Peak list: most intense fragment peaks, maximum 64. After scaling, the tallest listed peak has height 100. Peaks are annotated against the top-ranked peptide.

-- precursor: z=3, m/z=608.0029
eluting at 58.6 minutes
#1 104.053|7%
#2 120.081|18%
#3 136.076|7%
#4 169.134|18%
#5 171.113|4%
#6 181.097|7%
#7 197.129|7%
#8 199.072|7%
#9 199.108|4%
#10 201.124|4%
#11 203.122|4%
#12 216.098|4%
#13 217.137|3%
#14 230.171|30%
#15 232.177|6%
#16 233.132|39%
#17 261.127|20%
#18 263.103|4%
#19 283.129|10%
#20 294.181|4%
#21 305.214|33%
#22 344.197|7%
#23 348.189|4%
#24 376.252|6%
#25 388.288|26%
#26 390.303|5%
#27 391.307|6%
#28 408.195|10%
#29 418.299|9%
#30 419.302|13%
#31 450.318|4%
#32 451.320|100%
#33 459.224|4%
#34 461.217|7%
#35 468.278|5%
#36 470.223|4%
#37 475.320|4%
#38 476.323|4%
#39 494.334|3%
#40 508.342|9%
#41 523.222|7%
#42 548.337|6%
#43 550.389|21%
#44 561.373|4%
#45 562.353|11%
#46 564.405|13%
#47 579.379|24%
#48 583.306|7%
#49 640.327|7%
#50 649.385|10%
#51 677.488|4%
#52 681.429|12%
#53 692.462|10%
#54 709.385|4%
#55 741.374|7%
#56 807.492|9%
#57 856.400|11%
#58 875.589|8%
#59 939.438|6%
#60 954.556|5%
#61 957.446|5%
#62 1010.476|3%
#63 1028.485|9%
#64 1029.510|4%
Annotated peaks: immonium M 104.05, immonium Y 136.08, intact tag 305.21, y(1) 451.32, b(1) 468.28, y(2) 550.39, b(2) 583.31, b(3) 640.33, y(3) 681.43, b(4) 741.37, b(5) 856.40, b(6)-18 939.44, b(6) 957.45, b(7)-18 1010.48, b(7) 1028.49
Interpretation: [+304.2071]-YDGTDTAIMVK[+304.2071] - 99%
Elemental formula: C68[13C]14H134N14[15N]4O25S
Precursor error: +1.6 ppm
Bond coverage: 10 of 10
Precursor neutral mass: 1820.987 Da
Residues the ladder does not order: none

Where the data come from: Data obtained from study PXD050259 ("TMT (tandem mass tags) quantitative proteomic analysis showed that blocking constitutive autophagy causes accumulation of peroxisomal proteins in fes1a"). Species of origin: Arabidopsis thaliana. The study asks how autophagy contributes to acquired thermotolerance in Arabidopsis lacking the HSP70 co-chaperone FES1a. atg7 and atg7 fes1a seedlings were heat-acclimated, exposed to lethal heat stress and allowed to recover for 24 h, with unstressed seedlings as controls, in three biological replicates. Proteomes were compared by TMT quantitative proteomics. Conditions of this sample: material: seedlings; medium: MS solid medium. The protease here was trypsin. Spectra were acquired by HCD fragmentation; the instrument was Q Exactive HF.